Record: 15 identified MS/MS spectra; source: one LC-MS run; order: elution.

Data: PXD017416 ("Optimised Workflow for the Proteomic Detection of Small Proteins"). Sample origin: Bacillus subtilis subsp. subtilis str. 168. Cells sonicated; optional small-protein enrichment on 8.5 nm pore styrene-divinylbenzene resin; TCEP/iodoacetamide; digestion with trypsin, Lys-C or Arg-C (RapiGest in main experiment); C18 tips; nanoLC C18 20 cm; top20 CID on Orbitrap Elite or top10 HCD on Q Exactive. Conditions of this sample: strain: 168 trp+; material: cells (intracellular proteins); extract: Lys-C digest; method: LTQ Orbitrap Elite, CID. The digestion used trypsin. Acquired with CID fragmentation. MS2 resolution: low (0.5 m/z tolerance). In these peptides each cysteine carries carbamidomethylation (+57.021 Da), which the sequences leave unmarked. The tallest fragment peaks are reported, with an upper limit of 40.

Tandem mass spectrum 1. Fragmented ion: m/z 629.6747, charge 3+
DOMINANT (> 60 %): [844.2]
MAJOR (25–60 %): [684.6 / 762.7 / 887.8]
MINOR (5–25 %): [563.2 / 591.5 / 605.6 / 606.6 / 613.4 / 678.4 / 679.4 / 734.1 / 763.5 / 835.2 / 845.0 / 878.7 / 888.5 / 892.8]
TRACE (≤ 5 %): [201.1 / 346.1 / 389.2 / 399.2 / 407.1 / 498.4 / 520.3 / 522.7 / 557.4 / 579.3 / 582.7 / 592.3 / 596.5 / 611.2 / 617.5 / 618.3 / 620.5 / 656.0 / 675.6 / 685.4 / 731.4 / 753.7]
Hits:
- ISYGVGVERTFPVHTPK | 99%
Peak annotations: 678.4 (y(6)); 656.0 (y(11)^2+); 684.6 (y(12)^2+); 734.1 (y(13)^2+); 762.7 (y(14)^2+); 844.2 (y(15)^2+); 887.8 (y(16)^2+); 201.1 (b(2)); 520.3 (b(5)); 605.6 (b(11)^2+); 346.1 (b(3)-H2O); 563.2 (y(15)^3+ or y(5)-H2O); 679.4 (y(6) 13C)

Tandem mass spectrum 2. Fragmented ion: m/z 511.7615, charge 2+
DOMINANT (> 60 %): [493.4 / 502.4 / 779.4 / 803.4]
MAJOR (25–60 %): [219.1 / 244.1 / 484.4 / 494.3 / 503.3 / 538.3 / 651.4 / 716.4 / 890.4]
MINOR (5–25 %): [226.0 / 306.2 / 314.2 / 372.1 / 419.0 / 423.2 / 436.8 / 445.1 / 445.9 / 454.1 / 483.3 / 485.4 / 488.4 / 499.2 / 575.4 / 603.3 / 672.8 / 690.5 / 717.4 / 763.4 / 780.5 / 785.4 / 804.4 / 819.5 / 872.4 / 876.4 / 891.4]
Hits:
- DQQIDYLK | 99%
Peak annotations: 423.2 (y(3)); 538.3 (y(4)); 651.4 (y(5)); 779.4 (y(6)); 244.1 (b(2)); 372.1 (b(3)); 763.4 (b(6)); 876.4 (b(7)); 890.4 (y(7)-NH3); 226.0 (b(2)-H2O); 502.4 (prec-H2O^2+); 780.5 (y(6) 13C); 891.4 (y(7)-NH3 13C)

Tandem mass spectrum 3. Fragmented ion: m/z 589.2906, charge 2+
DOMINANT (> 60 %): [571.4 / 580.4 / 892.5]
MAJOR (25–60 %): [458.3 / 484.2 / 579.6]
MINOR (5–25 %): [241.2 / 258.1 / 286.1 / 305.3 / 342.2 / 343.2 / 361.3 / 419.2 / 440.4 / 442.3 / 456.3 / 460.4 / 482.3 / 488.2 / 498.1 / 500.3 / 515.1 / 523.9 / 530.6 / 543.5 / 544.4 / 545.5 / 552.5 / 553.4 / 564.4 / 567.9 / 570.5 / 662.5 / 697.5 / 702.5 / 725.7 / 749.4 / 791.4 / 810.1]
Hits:
- WVTEDELSAK | 90%
Peak annotations: 305.3 (y(3)); 662.5 (y(6)); 791.4 (y(7)); 892.5 (y(8)); 286.1 (b(2)); 498.1 (b(4)-H2O); 258.1 (a(2)); 488.2 (a(4)); 580.4 (prec-H2O^2+)

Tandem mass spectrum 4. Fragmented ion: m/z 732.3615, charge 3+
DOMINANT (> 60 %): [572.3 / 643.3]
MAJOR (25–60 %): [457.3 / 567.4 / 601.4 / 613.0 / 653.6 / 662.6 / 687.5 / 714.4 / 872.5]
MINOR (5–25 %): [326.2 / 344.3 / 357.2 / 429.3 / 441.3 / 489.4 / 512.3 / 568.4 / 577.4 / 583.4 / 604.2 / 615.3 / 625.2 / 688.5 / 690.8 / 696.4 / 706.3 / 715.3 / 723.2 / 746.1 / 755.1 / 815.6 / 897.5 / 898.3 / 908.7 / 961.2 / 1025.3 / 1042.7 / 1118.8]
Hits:
- GYCSDITRTVAVGQPSDQLK | 90%
Peak annotations: 687.5 (y(6)); 344.3 (y(6)^2+); 815.6 (y(7)); 872.5 (y(8)); 1042.7 (y(10)); 583.4 (b(5)); 696.4 (b(6)); 577.4 (b(10)^2+); 662.6 (b(12)^2+); 755.1 (b(14)^2+); 1025.3 (b(19)^2+); 746.1 (b(14)-H2O^2+); 613.0 (b(11)^2+ or y(12)-H2O^2+); 688.5 (y(6) 13C)

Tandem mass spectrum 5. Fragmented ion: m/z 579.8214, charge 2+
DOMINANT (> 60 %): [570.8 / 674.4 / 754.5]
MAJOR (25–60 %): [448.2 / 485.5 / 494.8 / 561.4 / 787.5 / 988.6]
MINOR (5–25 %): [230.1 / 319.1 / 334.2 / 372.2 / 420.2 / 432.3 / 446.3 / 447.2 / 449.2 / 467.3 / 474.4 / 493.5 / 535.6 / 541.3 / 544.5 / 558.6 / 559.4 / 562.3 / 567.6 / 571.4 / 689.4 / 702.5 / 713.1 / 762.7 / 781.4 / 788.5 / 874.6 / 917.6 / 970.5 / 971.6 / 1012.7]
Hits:
- AVNSIDLDIAK | 99%
Peak annotations: 446.3 (y(4)); 559.4 (y(5)); 674.4 (y(6)); 787.5 (y(7)); 874.6 (y(8)); 988.6 (y(9)); 494.8 (y(9)^2+); 544.5 (y(10)^2+); 372.2 (b(4)); 1012.7 (b(10)); 541.3 (y(5)-H2O); 970.5 (y(9)-H2O); 535.6 (y(10)-H2O^2+); 467.3 (b(5)-H2O); 570.8 (prec-H2O^2+); 788.5 (y(7) 13C)

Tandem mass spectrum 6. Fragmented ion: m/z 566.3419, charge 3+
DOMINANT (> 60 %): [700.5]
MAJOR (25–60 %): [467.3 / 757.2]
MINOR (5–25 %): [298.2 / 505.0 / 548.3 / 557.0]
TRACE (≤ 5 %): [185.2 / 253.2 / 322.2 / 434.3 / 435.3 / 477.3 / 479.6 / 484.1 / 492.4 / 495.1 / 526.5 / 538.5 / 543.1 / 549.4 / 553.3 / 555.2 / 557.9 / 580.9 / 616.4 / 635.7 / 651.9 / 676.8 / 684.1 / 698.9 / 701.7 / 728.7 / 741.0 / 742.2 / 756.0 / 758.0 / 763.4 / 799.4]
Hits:
- AIIPAAGLGTRFLPATK | 90%
Peak annotations: 467.3 (y(8)^2+); 651.9 (y(13)^2+); 435.3 (y(13)^3+); 700.5 (y(14)^2+); 757.2 (y(15)^2+); 505.0 (y(15)^3+); 185.2 (b(2)); 298.2 (b(3))

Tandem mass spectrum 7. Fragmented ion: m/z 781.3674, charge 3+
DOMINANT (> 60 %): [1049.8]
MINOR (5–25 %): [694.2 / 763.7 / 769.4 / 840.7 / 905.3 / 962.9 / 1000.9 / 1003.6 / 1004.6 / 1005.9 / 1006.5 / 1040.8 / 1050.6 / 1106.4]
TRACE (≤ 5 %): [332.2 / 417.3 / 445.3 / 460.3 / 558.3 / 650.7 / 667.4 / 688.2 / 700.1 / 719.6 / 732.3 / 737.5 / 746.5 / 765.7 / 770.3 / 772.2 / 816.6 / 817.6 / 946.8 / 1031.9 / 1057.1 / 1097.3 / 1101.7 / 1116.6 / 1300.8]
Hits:
- MLSSDEIESYEEISGHGIFAK | 90%
Peak annotations: 816.6 (y(8)); 719.6 (y(13)^2+); 840.7 (y(15)^2+); 1005.9 (y(18)^2+); 1049.8 (y(19)^2+); 1106.4 (y(20)^2+); 332.2 (b(3)); 905.3 (b(8)); 460.3 (y(4)-H2O)

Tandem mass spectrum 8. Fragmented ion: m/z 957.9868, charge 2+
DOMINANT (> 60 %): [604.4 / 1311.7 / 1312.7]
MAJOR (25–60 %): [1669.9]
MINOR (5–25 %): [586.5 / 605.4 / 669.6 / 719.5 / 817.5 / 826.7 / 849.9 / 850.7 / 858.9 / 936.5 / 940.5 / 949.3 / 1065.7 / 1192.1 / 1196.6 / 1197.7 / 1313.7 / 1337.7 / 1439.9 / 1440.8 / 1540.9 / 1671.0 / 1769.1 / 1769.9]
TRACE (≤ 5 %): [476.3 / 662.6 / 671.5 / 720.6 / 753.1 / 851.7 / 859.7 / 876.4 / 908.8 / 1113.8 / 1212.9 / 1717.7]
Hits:
- VVTYDFARLMDGATEVK | 99%
Peak annotations: 476.3 (y(4)); 604.4 (y(6)); 719.5 (y(7)); 1337.7 (y(12)); 669.6 (y(12)^2+); 858.9 (y(15)^2+); 908.8 (y(16)^2+); 1065.7 (b(9)); 1196.6 (b(10)); 1311.7 (b(11)); 1439.9 (b(13)); 1540.9 (b(14)); 1669.9 (b(15)); 1769.1 (b(16)); 586.5 (y(6)-H2O); 949.3 (prec-H2O^2+); 605.4 (y(6) 13C); 1197.7 (b(10) 13C); 1312.7 (b(11) 13C); 1440.8 (b(13) 13C); 1671.0 (b(15) 13C); 1769.9 (b(16) 13C)

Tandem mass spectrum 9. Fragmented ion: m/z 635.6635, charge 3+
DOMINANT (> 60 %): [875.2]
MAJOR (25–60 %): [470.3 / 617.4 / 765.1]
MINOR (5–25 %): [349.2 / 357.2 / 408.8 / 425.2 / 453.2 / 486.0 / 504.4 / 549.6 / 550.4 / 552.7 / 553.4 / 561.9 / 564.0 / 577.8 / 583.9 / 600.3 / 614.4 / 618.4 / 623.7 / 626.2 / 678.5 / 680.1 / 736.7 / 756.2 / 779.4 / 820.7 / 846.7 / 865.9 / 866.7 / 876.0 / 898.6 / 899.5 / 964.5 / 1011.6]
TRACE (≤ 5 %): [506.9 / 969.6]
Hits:
- GVGYGILRYFTETAETK | 99%
Peak annotations: 678.5 (y(6)); 779.4 (y(7)); 623.7 (y(10)^2+); 680.1 (y(11)^2+); 736.7 (y(12)^2+); 846.7 (y(14)^2+); 875.2 (y(15)^2+); 408.8 (b(8)^2+); 564.0 (b(10)^2+); 349.2 (a(4)); 614.4 (b(11)^2+ or y(10)-H2O^2+); 765.1 (y(13)^2+ or b(14)^2+)

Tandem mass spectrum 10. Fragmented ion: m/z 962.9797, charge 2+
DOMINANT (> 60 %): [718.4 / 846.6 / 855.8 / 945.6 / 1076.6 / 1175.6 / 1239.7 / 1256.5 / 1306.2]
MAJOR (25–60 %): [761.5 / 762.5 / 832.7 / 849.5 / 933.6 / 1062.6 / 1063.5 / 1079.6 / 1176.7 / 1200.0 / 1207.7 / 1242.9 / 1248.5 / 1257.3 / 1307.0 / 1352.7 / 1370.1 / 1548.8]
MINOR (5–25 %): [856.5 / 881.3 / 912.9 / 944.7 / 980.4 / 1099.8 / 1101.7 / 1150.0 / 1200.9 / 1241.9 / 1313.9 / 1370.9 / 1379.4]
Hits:
- VVGDMALYMVQNNLTEK | 90%
Peak annotations: 718.4 (y(6)); 846.6 (y(7)); 945.6 (y(8)); 1076.6 (y(9)); 1239.7 (y(10)); 1352.7 (y(11)); 849.5 (b(8)); 980.4 (b(9)); 1079.6 (b(10)); 1207.7 (b(11)); 1548.8 (b(14))

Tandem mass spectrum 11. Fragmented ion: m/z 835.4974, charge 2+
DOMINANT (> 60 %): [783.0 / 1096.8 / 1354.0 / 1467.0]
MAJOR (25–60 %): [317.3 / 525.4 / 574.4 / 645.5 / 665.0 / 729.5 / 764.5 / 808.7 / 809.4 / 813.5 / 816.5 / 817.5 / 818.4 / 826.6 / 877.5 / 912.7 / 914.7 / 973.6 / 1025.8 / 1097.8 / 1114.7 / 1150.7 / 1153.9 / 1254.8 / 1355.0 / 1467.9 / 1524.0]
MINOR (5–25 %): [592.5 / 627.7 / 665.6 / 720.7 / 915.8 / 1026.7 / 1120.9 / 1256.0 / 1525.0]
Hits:
- LVETLAERIAGTVLGK | 99%
Peak annotations: 317.3 (y(3)); 574.4 (y(6)); 645.5 (y(7)); 914.7 (y(9)); 1114.7 (y(11)); 665.0 (y(13)^2+); 729.5 (y(14)^2+); 912.7 (b(8)); 1025.8 (b(9)); 1096.8 (b(10)); 1254.8 (b(12)); 1354.0 (b(13)); 1467.0 (b(14)); 1524.0 (b(15)); 720.7 (y(14)-H2O^2+); 826.6 (prec-H2O^2+); 915.8 (y(9) 13C); 1097.8 (b(10) 13C); 1256.0 (b(12) 13C); 1355.0 (b(13) 13C); 1467.9 (b(14) 13C); 1525.0 (b(15) 13C)

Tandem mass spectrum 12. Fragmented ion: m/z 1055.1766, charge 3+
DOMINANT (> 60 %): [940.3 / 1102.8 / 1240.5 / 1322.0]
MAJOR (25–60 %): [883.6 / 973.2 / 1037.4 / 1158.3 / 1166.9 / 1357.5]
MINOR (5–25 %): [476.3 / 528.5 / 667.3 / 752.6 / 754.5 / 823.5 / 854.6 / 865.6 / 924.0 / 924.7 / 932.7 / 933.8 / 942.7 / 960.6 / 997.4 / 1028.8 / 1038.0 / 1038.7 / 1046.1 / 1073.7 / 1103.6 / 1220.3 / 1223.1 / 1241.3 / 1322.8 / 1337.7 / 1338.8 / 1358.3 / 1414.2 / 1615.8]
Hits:
- SSYIAYFQLPDIPEASLRENDYDTLDK | 90%
Peak annotations: 476.3 (y(4)); 754.5 (y(6)); 883.6 (y(15)^2+); 940.3 (y(16)^2+); 1046.1 (y(18)^2+); 1102.8 (y(19)^2+); 1166.9 (y(20)^2+); 1240.5 (y(21)^2+); 1322.0 (y(22)^2+); 1357.5 (y(23)^2+); 960.6 (b(8)); 1073.7 (b(9)); 667.3 (b(6)-H2O); 997.4 (y(17)^2+ or y(25)^3+)

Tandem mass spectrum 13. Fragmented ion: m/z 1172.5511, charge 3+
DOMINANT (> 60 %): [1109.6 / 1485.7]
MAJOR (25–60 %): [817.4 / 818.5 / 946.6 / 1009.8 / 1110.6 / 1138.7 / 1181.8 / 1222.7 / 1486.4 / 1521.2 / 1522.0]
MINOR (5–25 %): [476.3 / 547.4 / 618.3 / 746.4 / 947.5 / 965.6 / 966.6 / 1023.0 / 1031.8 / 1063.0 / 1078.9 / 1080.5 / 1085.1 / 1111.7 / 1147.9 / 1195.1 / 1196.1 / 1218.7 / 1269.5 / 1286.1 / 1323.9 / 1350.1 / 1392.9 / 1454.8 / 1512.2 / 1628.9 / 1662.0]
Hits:
- FVPSASGATFDTPNPATGETLMTLYEAQAADVDK | 90%
Peak annotations: 476.3 (y(4)); 547.4 (y(5)); 618.3 (y(6)); 746.4 (y(7)); 817.4 (y(8)); 946.6 (y(9)); 1109.6 (y(10)); 1222.7 (y(11)); 1323.9 (y(12)); 1454.8 (y(13)); 1063.0 (y(20)^2+); 1218.7 (y(23)^2+); 965.6 (b(10)); 1080.5 (b(11)); 1181.8 (b(12)); 1392.9 (b(14)); 1662.0 (b(17)); 1031.8 (b(21)^2+); 1147.9 (b(23)^2+); 1286.1 (b(25)^2+); 1485.7 (b(29)^2+); 1521.2 (b(30)^2+); 1138.7 (b(23)-H2O^2+); 1195.1 (b(24)-H2O^2+); 1350.1 (y(25)^2+ or b(26)^2+); 1110.6 (y(10) 13C)

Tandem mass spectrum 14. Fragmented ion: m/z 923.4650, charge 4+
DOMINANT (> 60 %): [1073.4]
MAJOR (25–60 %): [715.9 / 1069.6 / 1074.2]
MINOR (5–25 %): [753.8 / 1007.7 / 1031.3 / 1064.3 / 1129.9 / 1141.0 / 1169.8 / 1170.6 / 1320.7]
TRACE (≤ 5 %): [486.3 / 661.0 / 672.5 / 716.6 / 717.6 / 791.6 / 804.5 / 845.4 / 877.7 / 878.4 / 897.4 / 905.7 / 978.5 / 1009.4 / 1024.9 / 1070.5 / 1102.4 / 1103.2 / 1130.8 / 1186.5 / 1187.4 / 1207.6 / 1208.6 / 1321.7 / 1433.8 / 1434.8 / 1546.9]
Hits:
- AISDVDASDFDALLIPGGFSPDLLRADDRPGEFAK | 90%
Peak annotations: 804.5 (y(7)); 1024.9 (y(19)^2+); 1073.4 (y(20)^2+); 715.9 (y(20)^3+); 1129.9 (y(21)^2+); 753.8 (y(21)^3+); 1186.5 (y(22)^2+); 978.5 (y(27)^3+); 1007.7 (y(28)^3+); 1031.3 (y(29)^3+); 1069.6 (y(30)^3+); 1141.0 (y(32)^3+); 1169.8 (y(33)^3+); 486.3 (b(5)); 672.5 (b(7)); 1207.6 (b(12)); 1320.7 (b(13)); 1433.8 (b(14)); 1546.9 (b(15)); 1064.3 (y(20)-H2O^2+); 1321.7 (b(13) 13C); 1434.8 (b(14) 13C)

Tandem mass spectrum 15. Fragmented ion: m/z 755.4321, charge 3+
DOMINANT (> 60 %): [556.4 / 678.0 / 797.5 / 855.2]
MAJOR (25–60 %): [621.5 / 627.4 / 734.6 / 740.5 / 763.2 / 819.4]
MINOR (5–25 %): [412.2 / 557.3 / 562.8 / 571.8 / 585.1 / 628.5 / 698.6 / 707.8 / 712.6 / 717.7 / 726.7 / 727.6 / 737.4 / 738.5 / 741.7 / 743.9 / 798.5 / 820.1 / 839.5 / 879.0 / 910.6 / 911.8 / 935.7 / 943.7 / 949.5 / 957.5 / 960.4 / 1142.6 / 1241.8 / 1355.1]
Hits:
- LIANPGCFPTAVLLGLAPLAQK | 90%
Peak annotations: 556.4 (y(5)); 627.4 (y(6)); 740.5 (y(7)); 797.5 (y(8)); 910.6 (y(9)); 412.2 (b(4)); 1142.6 (b(11)); 571.8 (b(11)^2+); 1241.8 (b(12)); 621.5 (b(12)^2+); 678.0 (b(13)^2+); 734.6 (b(14)^2+); 763.2 (b(15)^2+); 819.4 (b(16)^2+); 855.2 (b(17)^2+); 562.8 (b(11)-H2O^2+); 557.3 (y(5) 13C); 628.5 (y(6) 13C); 741.7 (y(7) 13C); 798.5 (y(8) 13C)